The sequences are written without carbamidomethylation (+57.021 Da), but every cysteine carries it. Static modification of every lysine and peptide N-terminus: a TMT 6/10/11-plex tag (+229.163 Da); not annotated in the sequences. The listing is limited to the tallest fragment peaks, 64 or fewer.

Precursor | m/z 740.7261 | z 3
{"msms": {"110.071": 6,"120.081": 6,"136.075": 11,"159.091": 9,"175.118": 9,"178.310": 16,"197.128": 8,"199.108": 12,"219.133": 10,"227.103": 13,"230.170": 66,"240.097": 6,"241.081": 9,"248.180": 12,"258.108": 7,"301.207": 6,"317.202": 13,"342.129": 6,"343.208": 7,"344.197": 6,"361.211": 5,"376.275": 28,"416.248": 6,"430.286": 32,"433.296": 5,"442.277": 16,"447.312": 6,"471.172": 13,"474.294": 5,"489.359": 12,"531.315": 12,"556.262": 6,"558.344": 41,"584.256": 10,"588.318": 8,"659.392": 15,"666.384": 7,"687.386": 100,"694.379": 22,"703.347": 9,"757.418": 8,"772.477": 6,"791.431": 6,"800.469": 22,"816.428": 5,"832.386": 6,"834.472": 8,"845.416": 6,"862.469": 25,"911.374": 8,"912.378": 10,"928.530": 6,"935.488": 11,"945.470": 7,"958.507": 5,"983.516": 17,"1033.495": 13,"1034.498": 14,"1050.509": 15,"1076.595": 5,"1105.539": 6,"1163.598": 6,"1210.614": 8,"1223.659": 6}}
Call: SIQEIQELDKDDESL
Conf.: 99%
Other possibilities: -
Modifications: only the fixed ones
Calculated mass: 2219.1575 Da
Matched intensity: 47%
Bonds covered: 10 of 14
Protein match: Rho GDP-dissociation inhibitor 1 (Arhgdia, Q99PT1)
Location: 34-48
Taxon: Mus musculus
Order not shown by the fragments: K10-E13, S14-L15
Identified fragments: 219.133 -> y2; 230.170 -> intact tag; 317.202 -> b1; 430.286 -> b2; 558.344 -> b3; 588.318 -> int DKD; 659.392 -> a4; 687.386 -> b4; 703.347 -> int DKDD; 772.477 -> a5; 800.469 -> b5; 928.530 -> b6; 935.488 -> y6; 1033.495 -> y7-NH3; 1034.498 -> y7-NH3 isotope; 1050.509 -> y7; 1163.598 -> y8

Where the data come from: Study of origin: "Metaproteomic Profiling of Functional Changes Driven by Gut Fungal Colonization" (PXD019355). The biological source of the sample is Mus musculus. Jejunal tissue lysed by bead-beating, trypsin digested, TMT 6-plex labelled, C18 nanoLC 120 min gradient, Orbitrap Fusion Lumos with MS2 and MS3 (SPS) acquisition. The sample: material: jejunal tissue. For digestion, trypsin was used. Spectra from Orbitrap Fusion Lumos, fragmentation method HCD.